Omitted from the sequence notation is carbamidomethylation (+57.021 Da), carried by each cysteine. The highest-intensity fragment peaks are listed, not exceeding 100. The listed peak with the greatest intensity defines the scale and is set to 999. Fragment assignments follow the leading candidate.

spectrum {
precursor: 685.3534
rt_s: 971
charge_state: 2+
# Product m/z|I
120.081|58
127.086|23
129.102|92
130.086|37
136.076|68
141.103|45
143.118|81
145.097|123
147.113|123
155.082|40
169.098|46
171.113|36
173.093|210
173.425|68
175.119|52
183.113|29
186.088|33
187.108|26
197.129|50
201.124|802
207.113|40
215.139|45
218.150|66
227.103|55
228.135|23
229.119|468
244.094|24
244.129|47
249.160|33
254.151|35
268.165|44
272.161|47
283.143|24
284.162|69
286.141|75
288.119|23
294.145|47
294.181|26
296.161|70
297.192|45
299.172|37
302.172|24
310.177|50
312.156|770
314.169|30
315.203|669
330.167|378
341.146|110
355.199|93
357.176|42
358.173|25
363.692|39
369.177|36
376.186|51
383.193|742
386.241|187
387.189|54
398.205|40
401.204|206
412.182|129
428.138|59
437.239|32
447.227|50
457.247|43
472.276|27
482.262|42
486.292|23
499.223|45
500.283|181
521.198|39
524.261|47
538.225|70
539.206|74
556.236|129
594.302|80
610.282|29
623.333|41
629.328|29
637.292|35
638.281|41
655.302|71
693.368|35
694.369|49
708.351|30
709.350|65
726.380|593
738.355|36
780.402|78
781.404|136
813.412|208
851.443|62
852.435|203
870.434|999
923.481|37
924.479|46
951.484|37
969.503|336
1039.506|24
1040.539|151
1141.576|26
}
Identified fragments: a2 201.124, b3-H2O 312.156, b4-H2O 383.193, y3 315.203, y7 726.380, b2 229.119, b3 330.167, y10 969.503, int. TA 173.093, y8 813.412, b4 401.204, y4 386.241, y5 500.283, y11 1040.539, int. PENA 412.182, int. TA-CO 145.097, y1 147.113, int. PEN 341.146, y1-H2O 129.102, int. AV-CO 143.118, y2 218.150, y7-NH3 709.350, int. PE 227.103, int. LT-H2O 197.129, int. TAV 272.161, int. VGS 244.129, int. AP 169.098, y3-H2O 297.192, int. AP-CO 141.103, int. LT 215.139, b5-H2O 482.262, int. TA-H2O 155.082, y8-H2O²⁺ 398.205, y7²⁺ 363.692, y1-NH3 130.086, y10-H2O 951.484, int. AV 171.113, int. TAV-H2O 254.151, int. NA 186.088, y6 629.328, int. NAP 283.143, int. EN 244.094, a3 302.172, int. AVG 228.135
First choice: DLTAVGSPENAPAK (very strong, 99%)
Modified residues: none; Molecular formula: C58H96N16O22; Theoretical neutral mass: 1368.6885 Da; Bonds covered: 11 of 13; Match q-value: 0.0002

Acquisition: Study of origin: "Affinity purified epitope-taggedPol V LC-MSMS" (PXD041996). Sample: Arabidopsis thaliana. Digested with trypsin. Acquisition: HCD on Q Exactive.